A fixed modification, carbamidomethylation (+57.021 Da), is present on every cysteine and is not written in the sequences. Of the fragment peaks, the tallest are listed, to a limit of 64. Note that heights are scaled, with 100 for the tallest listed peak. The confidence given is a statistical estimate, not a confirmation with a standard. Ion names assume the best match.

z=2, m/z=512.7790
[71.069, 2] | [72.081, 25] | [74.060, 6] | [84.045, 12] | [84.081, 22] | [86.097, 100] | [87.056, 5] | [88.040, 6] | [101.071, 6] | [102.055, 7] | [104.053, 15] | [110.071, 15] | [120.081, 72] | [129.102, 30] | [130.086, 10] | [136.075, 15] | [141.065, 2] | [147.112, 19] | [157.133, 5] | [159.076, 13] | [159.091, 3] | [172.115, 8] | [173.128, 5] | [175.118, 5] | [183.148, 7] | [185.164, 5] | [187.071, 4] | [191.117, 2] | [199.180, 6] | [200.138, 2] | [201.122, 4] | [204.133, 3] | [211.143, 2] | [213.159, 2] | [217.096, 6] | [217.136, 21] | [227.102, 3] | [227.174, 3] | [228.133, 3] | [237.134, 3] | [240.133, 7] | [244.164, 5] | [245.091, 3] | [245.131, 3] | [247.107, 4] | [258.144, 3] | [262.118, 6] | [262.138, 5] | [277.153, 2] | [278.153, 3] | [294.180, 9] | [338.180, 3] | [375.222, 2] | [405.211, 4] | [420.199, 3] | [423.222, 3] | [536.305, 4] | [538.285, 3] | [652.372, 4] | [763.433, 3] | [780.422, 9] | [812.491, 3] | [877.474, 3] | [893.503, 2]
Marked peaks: {"84.05": "imm. E-H2O", "84.08": "imm. K-NH3", "86.10": "imm. L/I", "87.06": "imm. N", "102.06": "imm. E", "120.08": "imm. F", "129.10": "y1-H2O", "130.09": "y1-NH3", "147.11": "y1", "199.18": "int LL-CO", "200.14": "int NL-CO", "227.17": "int LL", "228.13": "int NL", "245.09": "b2-NH3", "262.12": "b2", "277.15": "y2-NH3", "294.18": "y2", "405.21": "y3-H2O", "423.22": "y3", "536.31": "y4", "763.43": "y6", "877.47": "y7"}
Leading candidate: FNNLLEFK
Confidence: 0.99
Runners-up: none found
Share of listed intensity explained: 56%; Bonds covered: 6 of 7; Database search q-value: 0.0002; From protein: Osteoclast-stimulating factor 1 (myo1eb, A0A671UE07); Residues: 871-878; Precursor neutral mass: 1023.543 Da

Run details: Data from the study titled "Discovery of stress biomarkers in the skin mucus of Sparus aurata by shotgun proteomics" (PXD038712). The material is from Sparus aurata. Sample conditions: material: skin mucus; treatment: hypoxia. The protease here was trypsin. Instrument: Q Exactive.